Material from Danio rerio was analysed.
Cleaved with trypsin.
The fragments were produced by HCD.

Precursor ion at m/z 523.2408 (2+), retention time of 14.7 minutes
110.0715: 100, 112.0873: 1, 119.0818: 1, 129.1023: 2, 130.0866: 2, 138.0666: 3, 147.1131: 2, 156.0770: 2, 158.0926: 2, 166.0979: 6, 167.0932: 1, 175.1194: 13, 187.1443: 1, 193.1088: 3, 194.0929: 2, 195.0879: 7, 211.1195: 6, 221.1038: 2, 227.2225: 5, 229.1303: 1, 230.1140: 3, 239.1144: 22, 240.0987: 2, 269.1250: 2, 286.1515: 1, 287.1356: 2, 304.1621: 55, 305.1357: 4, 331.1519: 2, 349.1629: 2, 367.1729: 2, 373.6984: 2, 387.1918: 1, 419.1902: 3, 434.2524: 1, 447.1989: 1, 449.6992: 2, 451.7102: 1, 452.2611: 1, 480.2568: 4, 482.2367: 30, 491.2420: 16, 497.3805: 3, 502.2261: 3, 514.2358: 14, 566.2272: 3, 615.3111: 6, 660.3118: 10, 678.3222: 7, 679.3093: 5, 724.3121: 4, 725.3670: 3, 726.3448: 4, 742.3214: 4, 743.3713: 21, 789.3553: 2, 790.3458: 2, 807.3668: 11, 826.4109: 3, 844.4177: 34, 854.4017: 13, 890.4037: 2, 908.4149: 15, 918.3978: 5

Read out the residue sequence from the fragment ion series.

Since the precursor at m/z 523.2408 has charge 2+, its neutral mass is 1044.467 Da.

Stepping through the y ions from the C-terminus, beginning from water plus a proton (19.018):
y1 175.1194: +156.1016 = R
y2 304.1621: +129.0427 = E
y3 419.1902: +115.0281 = D
y4 566.2272: +147.0370 = M(+15.99)
y5 679.3093: +113.0821 = L/I
y6 807.3668: +128.0575 = Q
y7 908.4149: +101.0481 = T
Remainder from the last y ion to MH+: 137.06 = H

b ions in order from the N-terminus, measured from a proton (1.007):
b2 239.1144: +238.1071 = a gap that could be H + T
b3 367.1729: +128.0585 = Q
b4 480.2568: +113.0839 = L/I
b6 742.3214: +262.0646 = a gap that could be D + M(+15.99), or M + M
(MH+ - H2O) less the final b ion: 285.14 = a gap that could be E + R, or V + W

The assignment is HTQLM[+15.9949]DER, and calculation gives its mass as 1044.466 Da. The mass differences alone cannot distinguish L from I.

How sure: 99%
Peak identities: 110.0715 = imm(H), 304.1621 = y2, 844.4177 = y7-CH4SO, 239.1144 = b2, 743.3713 = y6-CH4SO, 491.2420 = prec-CH4SO 2+, 908.4149 = y7, 514.2358 = prec-H2O 2+, 175.1194 = y1, 807.3668 = y6, 678.3222 = b6-CH4SO, 211.1195 = a2, 615.3111 = y5-CH4SO, 679.3093 = y5, 742.3214 = b6, 480.2568 = b4, 724.3121 = b6-H2O, 502.2261 = y4-CH4SO, 230.1140 = int(TQ), 419.1902 = y3, 566.2272 = y4, 221.1038 = b2-H2O, 331.1519 = y5-H2O 2+, 790.3458 = y6-NH3, 158.0926 = y1-NH3, 367.1729 = b3, 890.4037 = y7-H2O, 287.1356 = y2-NH3, 789.3553 = y6-H2O, 349.1629 = b3-H2O, 286.1515 = y2-H2O, 112.0873 = imm(R-NH3), 452.2611 = a4